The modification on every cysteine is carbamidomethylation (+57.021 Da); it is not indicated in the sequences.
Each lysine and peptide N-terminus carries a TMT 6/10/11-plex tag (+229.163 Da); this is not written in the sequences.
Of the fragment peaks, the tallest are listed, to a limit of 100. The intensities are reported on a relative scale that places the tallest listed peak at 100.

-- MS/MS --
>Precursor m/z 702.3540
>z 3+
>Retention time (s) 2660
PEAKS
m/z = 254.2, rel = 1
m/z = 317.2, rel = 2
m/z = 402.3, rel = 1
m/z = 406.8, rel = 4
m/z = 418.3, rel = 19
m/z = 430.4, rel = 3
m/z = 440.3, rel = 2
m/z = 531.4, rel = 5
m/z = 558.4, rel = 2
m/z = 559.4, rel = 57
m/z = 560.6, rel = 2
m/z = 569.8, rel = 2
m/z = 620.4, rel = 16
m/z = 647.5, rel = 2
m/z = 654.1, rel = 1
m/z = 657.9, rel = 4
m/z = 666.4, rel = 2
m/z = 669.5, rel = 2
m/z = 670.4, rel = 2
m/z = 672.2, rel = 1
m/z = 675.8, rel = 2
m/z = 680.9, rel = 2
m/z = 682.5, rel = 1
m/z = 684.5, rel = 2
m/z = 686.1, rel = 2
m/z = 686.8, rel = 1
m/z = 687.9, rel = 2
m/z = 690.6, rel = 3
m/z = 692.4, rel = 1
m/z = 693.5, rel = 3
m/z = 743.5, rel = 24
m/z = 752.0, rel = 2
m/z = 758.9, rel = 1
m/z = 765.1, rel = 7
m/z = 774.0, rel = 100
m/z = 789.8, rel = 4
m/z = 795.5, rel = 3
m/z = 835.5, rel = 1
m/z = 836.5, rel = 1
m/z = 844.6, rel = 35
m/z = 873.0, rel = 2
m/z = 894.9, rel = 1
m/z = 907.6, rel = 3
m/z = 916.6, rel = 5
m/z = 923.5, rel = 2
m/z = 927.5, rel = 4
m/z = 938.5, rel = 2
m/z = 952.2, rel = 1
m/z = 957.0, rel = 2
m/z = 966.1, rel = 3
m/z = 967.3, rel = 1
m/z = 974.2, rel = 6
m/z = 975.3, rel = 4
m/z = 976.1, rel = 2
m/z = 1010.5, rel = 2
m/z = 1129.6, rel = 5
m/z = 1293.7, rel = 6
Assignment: SLEPRPWSSTDSDGSVR - 0.99
Elemental formula: C86[13C]4H142N25[15N]O32
Source protein: R3H domain-containing protein 2 (R3HDM2, Q9Y2K5)
Taxon: Homo sapiens
Order taken from the database: S1-L2, P4-R5, P6-W7, T10-D11, S12-D13, G14-S15
Peak identities: [(406.8, "b5 2+"), (418.3, "y4"), (430.4, "b2"), (531.4, "a3"), (559.4, "b3"), (560.6, "b3 M+1"), (620.4, "y6"), (743.5, "b11 2+"), (765.1, "y14-H2O 2+"), (774.0, "y14 2+"), (795.5, "b5-NH3"), (836.5, "y8"), (844.6, "b13 2+"), (907.6, "b15-H2O 2+"), (916.6, "b15 2+"), (923.5, "y9"), (966.1, "b16 2+"), (1010.5, "y10"), (1293.7, "y12")]

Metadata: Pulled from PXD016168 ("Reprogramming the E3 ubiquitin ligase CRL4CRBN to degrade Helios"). Organism: Homo sapiens. The sample: run type: fraction series; strain: Jurkat; material: cells; health: T-cell acute lymphoblastic leukemia cell line; time: 4 hours; tmt channels: vehicle (DMSO) x3, ALV1 1 µM, ALV2 1 µM; fraction: 11. The protease used was trypsin. These are CID spectra acquired on Orbitrap Fusion Lumos. Fragment masses are of low resolution, good to about 0.5 m/z.